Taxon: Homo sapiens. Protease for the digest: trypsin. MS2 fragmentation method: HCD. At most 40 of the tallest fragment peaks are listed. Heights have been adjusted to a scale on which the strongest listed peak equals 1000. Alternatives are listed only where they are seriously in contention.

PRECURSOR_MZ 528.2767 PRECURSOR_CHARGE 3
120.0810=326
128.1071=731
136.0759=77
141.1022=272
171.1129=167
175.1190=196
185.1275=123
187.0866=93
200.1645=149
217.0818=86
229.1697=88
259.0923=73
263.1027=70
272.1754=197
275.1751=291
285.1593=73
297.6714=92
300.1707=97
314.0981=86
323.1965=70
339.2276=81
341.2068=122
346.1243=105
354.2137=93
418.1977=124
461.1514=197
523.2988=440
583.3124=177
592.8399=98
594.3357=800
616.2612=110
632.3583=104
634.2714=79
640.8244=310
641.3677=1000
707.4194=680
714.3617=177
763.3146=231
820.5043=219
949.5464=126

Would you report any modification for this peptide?
Yes; acetylation on the N-terminus.

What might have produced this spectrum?
[+42.0106]-IFDSEEILAGYKR
Reliability: 99%

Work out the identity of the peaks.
[(175.1190, "y1"), (523.2988, "y4"), (594.3357, "y5"), (297.6714, "y5 2+"), (707.4194, "y6"), (354.2137, "y6 2+"), (820.5043, "y7"), (949.5464, "y8"), (583.3124, "y10 2+"), (640.8244, "y11 2+"), (714.3617, "y12 2+"), (418.1977, "b3"), (634.2714, "b5"), (763.3146, "b6"), (285.1593, "b2-H2O"), (616.2612, "b5-H2O"), (128.1071, "a1"), (275.1751, "a2"), (185.1275, "int(LA)"), (217.0818, "int(SE)"), (259.0923, "int(EE)"), (263.1027, "int(FD)"), (346.1243, "int(SEE)"), (461.1514, "int(DSEE)"), (120.0810, "imm. F"), (136.0759, "imm. Y")]

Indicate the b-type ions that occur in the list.
b3, b5 and b6.

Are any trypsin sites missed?
The chain stayed uncut after K12, which makes 1.